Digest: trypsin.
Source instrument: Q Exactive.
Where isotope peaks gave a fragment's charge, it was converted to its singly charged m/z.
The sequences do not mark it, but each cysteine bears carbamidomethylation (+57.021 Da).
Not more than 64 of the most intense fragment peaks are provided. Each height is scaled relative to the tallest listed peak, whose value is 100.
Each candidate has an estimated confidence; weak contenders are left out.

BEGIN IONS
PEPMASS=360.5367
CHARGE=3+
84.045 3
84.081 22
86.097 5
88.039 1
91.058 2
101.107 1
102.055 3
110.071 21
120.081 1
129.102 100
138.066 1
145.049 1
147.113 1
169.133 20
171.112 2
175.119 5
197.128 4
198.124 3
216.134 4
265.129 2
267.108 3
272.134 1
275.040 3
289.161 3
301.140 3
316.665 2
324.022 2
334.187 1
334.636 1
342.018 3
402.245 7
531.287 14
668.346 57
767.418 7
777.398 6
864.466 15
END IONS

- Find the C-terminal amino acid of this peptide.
  R, arginine.

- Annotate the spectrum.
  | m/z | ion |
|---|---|
| 84.05 | imm E-H2O |
| 84.08 | imm K-NH3 |
| 86.10 | imm L/I |
| 101.11 | imm K |
| 102.06 | imm E |
| 110.07 | imm H |
| 169.13 | int PV-CO |
| 175.12 | y1 |
| 197.13 | int PV |
| 198.12 | b2-H2O |
| 216.13 | b2 |
| 267.11 | int HE |
| 272.13 | y2-NH3 |
| 289.16 | y2 |
| 334.19 | int PVH |
| 402.25 | y3 |
| 531.29 | y4 |
| 668.35 | y5 |
| 767.42 | y6 |
| 864.47 | y7 |

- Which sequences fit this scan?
  SKPVHELNR - 99%

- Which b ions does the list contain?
  b2.

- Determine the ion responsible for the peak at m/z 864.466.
  Ion y7 is the peak at m/z 864.466: the last 7 residues (PVHELNR), charge 1+.